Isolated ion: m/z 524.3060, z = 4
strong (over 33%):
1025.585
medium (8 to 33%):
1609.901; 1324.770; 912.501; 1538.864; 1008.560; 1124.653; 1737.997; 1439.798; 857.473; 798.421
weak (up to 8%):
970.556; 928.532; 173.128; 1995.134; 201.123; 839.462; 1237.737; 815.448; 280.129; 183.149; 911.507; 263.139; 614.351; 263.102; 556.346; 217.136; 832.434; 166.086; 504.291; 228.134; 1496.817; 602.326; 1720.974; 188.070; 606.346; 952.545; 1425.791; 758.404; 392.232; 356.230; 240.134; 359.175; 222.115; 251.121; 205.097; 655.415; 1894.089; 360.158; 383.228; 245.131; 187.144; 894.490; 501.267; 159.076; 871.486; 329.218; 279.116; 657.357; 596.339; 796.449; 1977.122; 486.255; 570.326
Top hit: VTGVKAVDSLVPIGRGQREL
Confidence: high, 99%
Not ruled out: n/a
PTMs: none
Monoisotopic mass: 2093.1957 Da
Error: -0.4 ppm
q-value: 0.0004
Protein match: ATP synthase subunit alpha, mitochondrial (atp-1, Q9XXK1)
Residues: 175-194
Neutral mass: 2093.195 Da
Specificity: one end was not made by the enzyme
Order taken from the database: G3-V4, G14-R15, G16-L20
Annotation:
159.076: internal-TG
173.128: a2
201.123: b2
240.134: b3-H2O
356.230: internal-GVKA
504.291: y9-H2O(2+)
556.346: b6
602.326: y5
655.415: b7
796.449: y15-H2O(2+)
798.421: y7-NH3
815.448: y7
839.462: b9-H2O
857.473: b9
911.507: y8-NH3
928.532: y8
952.545: b10-H2O
970.556: b10
1008.560: y9-NH3
1025.585: y9
1124.653: y10
1237.737: y11
1324.770: y12
1439.798: y13
1538.864: y14
1609.901: y15
1720.974: y16-NH3
1737.997: y16
1894.089: y18
1977.122: y19-H2O
1995.134: y19

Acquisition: Sample origin: Caenorhabditis elegans. Sample details: strain: syp-4::ha(ie29); gfp::cosa-1(meIs8); genotype: HA-tagged SYP-4, GFP-tagged COSA-1; material: meiotic nuclei from germline; time: young adult (48 hours after L1); medium: peptone-enriched nematode growth medium with E. coli OP50; treatment: bait: anti-HA antibody (SYP-4::HA); extract: anti-HA immunoprecipitation, in-gel digestion. Proteins were subjected to digestion with chymotrypsin.